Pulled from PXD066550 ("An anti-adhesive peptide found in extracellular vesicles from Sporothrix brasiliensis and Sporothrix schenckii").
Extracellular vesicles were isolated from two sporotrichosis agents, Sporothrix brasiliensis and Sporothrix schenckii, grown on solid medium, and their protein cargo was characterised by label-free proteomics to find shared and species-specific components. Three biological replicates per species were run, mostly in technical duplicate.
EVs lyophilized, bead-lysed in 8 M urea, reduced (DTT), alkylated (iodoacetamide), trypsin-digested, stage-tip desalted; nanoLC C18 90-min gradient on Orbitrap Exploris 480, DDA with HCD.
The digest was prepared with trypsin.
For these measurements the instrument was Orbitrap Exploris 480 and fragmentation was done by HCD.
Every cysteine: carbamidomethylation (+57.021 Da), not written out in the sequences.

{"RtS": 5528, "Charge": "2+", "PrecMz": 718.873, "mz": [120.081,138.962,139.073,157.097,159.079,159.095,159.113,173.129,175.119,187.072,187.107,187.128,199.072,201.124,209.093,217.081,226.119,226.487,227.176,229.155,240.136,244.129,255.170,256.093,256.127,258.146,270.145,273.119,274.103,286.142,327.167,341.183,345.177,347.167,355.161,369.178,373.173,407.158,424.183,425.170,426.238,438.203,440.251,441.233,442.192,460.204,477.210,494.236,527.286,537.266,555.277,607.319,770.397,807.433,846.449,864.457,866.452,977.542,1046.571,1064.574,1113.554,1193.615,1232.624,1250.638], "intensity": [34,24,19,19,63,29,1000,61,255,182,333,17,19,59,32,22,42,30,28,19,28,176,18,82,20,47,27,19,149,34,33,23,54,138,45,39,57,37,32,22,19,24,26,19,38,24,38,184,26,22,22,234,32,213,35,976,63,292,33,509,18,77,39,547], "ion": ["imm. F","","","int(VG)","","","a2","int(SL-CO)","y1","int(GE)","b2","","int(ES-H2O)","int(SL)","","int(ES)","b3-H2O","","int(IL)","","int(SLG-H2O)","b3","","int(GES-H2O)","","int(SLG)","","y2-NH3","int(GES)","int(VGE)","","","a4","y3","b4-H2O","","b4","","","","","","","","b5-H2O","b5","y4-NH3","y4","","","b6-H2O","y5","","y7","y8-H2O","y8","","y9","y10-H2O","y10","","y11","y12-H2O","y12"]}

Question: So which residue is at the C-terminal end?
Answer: It is arginine (R).

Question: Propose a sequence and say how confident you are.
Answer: SVGESLGSILFGDR [99%]

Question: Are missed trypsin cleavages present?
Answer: Missed sites: 0.

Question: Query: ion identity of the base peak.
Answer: The peak at m/z 159.113 belongs to a2, i.e. the first 2 residues (SV), charge 1+, minus CO.